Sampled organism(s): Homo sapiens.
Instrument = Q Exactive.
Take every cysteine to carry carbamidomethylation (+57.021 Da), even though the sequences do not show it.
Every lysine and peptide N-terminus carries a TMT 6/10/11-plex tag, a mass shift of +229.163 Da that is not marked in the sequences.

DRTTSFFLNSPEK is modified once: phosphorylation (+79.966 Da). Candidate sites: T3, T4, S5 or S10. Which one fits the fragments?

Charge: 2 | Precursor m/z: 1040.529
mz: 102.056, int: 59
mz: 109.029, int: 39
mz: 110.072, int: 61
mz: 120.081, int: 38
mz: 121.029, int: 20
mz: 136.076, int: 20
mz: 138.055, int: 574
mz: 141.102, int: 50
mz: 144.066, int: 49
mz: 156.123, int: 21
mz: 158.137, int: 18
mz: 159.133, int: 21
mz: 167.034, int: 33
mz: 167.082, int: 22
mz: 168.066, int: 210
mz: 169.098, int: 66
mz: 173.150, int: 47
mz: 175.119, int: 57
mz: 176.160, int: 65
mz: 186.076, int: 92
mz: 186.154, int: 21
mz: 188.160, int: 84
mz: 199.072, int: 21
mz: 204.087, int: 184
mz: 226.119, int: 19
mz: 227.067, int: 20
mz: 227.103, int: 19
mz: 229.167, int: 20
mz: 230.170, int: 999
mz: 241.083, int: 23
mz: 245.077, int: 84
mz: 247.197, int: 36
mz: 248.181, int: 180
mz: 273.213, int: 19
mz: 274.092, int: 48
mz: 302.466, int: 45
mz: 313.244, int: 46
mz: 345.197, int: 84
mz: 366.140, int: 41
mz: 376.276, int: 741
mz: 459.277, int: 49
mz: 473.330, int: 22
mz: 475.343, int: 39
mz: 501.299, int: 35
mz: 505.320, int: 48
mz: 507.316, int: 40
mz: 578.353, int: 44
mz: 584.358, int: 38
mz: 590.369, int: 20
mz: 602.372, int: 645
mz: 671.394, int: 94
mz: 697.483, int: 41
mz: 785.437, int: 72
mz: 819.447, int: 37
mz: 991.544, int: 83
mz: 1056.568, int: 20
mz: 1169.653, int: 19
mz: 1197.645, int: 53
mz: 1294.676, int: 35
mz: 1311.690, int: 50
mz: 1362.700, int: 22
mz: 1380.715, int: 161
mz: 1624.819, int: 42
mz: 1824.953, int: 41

The ion evidence from b8 at 1197.645 and b9 at 1311.690 matches a modified S10 and not a modification on S5. The ions b8 at 1197.645 and b9 at 1311.690 fit S10 and not T4. Compatible with b8 at 1197.645 and b9 at 1311.690: S10. Not compatible: T3. The answer is S10, corresponding to DRTTSFFLNS[Phospho]PEK.

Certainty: confident
Annotation: immonium E = 102.06; immonium F = 120.08; intact tag = 230.17; b1 = 345.20; y1 = 376.28; b2 = 501.30; y2 = 505.32; y3-H2O = 584.36; y3 = 602.37; y4-H3PO4 = 671.39; y5-H3PO4 = 785.44; y12-H3PO4++ = 819.45; prec-H3PO4++ = 991.54; a8 = 1169.65; b8 = 1197.65; b9-NH3 = 1294.68; b9 = 1311.69; b10-H3PO4 = 1380.72